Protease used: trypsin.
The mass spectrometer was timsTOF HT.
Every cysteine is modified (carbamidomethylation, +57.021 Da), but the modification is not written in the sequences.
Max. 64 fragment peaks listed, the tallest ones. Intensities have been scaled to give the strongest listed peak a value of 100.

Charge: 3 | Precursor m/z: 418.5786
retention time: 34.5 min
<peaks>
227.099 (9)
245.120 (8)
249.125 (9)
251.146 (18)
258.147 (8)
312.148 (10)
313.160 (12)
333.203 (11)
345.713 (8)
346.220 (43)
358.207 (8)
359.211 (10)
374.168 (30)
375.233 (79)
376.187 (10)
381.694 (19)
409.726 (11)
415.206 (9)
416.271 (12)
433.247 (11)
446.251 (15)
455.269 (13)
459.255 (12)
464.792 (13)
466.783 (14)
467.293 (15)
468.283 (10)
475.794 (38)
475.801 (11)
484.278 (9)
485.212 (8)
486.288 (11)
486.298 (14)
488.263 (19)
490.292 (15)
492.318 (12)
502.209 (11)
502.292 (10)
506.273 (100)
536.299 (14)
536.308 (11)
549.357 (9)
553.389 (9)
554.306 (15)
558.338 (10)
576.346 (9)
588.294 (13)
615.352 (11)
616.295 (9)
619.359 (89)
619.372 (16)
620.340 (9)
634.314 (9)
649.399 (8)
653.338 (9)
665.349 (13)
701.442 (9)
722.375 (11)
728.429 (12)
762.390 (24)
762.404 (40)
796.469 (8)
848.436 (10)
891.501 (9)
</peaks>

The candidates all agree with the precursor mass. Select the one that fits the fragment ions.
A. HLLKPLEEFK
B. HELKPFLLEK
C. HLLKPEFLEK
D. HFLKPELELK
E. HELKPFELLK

Candidate C: HLLKPEFLEK.

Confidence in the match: near certain
Fragment assignments:
* 251.146 = b2
* 258.147 = y2-H2O
* 346.220 = b3-H2O
* 433.247 = b7^2
* 502.292 = y8^2
* 536.308 = y4
* 554.306 = b9^2
* 665.349 = y5
* 762.404 = y6